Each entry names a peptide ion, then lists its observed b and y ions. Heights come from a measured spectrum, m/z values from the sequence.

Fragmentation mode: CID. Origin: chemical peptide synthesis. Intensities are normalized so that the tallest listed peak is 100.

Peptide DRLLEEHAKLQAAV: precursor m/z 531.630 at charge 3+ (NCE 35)
189.12 <3> (y2)
260.16 <1> (y3)
419.25 <9> (y8 2+)
447.23 <16> (b7 2+)
482.75 <48> (b8 2+)
483.77 <85> (y9 2+)
498.30 <5> (b4)
501.30 <2> (y5)
546.79 <9> (b9 2+)
603.34 <4> (b10 2+)
627.35 <28> (b5)
629.40 <8> (y6)
661.38 <1> (y12 2+)
667.36 <14> (b11 2+)
700.44 <12> (y7)
702.88 <52> (b12 2+)
738.40 <100> (b13 2+)
739.43 <30> (y13 2+)
756.39 <12> (b6)
837.49 <1> (y8)
893.45 <2> (b7)
964.48 <4> (b8)

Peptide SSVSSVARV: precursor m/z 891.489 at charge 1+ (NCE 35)
274.14 <5> (b3)
345.22 <6> (y3)
361.17 <3> (b4)
444.29 <5> (y4)
448.20 <5> (b5)
531.32 <6> (y5)
547.27 <9> (b6)
618.31 <13> (b7)
717.43 <8> (y7)
774.41 <100> (b8)
804.46 <6> (y8)

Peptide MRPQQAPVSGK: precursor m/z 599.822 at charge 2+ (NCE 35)
204.13 <12> (y2)
288.15 <30> (b2)
291.17 <56> (y3)
321.16 <1> (b5 2+)
356.68 <7> (b6 2+)
385.20 <1> (b3)
390.23 <4> (y4)
405.21 <6> (b7 2+)
407.72 <1> (y8 2+)
454.74 <4> (b8 2+)
456.25 <15> (y9 2+)
487.29 <88> (y5)
498.26 <4> (b9 2+)
513.26 <12> (b4)
526.77 <5> (b10 2+)
534.30 <6> (y10 2+)
558.32 <23> (y6)
641.32 <29> (b5)
686.38 <6> (y7)
712.36 <100> (b6)
809.41 <4> (b7)
908.48 <98> (b8)
911.49 <92> (y9)
995.51 <36> (b9)
1052.53 <34> (b10)